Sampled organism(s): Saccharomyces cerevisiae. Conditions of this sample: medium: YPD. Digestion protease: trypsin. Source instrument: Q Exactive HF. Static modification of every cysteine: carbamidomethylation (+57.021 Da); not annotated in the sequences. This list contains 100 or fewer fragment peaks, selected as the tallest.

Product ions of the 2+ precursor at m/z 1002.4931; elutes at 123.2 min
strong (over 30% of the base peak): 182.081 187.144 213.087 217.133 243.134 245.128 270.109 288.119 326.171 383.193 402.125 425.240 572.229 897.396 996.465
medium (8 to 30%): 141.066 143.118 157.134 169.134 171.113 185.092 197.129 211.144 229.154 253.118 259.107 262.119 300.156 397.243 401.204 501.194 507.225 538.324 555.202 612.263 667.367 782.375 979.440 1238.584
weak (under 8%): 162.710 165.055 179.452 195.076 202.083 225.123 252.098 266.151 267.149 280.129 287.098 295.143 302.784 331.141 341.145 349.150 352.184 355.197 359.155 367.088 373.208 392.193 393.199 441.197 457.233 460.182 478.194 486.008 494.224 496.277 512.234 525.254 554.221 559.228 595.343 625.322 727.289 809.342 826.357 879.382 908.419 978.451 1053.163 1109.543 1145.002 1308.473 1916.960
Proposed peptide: AVGDNDPIDVLEIGETIAY
Certainty: high, 99%
Not ruled out: nothing close
Mods: none
Molecular formula: C88H138N20O33
Precursor error: -0.9 ppm
From protein: Inorganic pyrophosphatase (IPP1, P00817)
Position in protein: 113-131
Precursor neutral mass: 2002.972 Da
Stretches of unproven order: A1-V2, G3-D6, P7-I8, I13-I17
Explained peaks:
ion	m/z
a(2)+	143.118
b(2)+	171.113
y(1)+	182.081
y(2)+	253.118
int(GET-H2O)	270.109
int(GDN)	287.098
int(GET)	288.119
int(EIG)	300.156
int(DPI)	326.171
int(IGET)	401.204
int(GDND)	402.125
int(PIDV)	425.240
int(DPID)	441.197
int(DVLE)	457.233
int(PIDVL)	538.324
b(6)-H2O+	554.221
b(6)-NH3+	555.202
b(6)+	572.229
int(PIDVLE)	667.367
b(8)+	782.375
b(9)-H2O+	879.382
b(9)+	897.396
b(10)-H2O+	978.451
b(10)-NH3+	979.440
b(10)+	996.465
b(11)+	1109.543
b(12)+	1238.584